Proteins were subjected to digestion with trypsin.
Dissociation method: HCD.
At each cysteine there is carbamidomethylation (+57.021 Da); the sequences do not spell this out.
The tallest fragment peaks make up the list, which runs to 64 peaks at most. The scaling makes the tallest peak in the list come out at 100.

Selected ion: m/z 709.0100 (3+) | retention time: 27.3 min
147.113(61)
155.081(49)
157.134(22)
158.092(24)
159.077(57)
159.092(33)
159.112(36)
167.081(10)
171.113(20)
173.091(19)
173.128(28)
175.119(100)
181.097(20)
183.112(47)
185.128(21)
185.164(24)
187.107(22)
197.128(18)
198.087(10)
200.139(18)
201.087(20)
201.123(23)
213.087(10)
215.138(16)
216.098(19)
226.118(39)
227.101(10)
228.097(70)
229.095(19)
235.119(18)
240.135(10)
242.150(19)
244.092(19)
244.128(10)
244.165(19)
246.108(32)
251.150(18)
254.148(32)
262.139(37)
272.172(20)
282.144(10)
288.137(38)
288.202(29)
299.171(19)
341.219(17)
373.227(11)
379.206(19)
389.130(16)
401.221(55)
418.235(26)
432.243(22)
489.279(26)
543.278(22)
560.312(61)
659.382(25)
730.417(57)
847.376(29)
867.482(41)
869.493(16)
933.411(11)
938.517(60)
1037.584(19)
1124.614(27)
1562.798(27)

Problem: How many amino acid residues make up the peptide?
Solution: It has 22 residues.

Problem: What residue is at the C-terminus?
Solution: It is arginine (R).

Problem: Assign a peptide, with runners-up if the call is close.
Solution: SASVGPPM[+15.9949]EESVAHAVAAVGSR 90%

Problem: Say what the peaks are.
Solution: 158.092 is y1-NH3; 159.077 is b2; 175.119 is y1; 226.118 is int. SVG-H2O; 228.097 is b3-H2O; 242.150 is int. AVA; 244.128 is int. SVG; 246.108 is b3; 254.148 is int. VGP; 299.171 is int. AAVG; 341.219 is int. VAAV; 379.206 is int. VAHA; 418.235 is y4; 489.279 is y5; 560.312 is y6; 659.382 is y7; 730.417 is y8; 867.482 is y9; 938.517 is y10; 1037.584 is y11; 1124.614 is y12; 1562.798 is y16-CH4SO

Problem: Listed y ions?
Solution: y1, y4, y5, y6, y7, y8, y9, y10, y11 and y12.

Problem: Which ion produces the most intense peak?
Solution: m/z 175.119 = y1; the last residue (R), charge 1+.

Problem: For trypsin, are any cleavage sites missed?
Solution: No.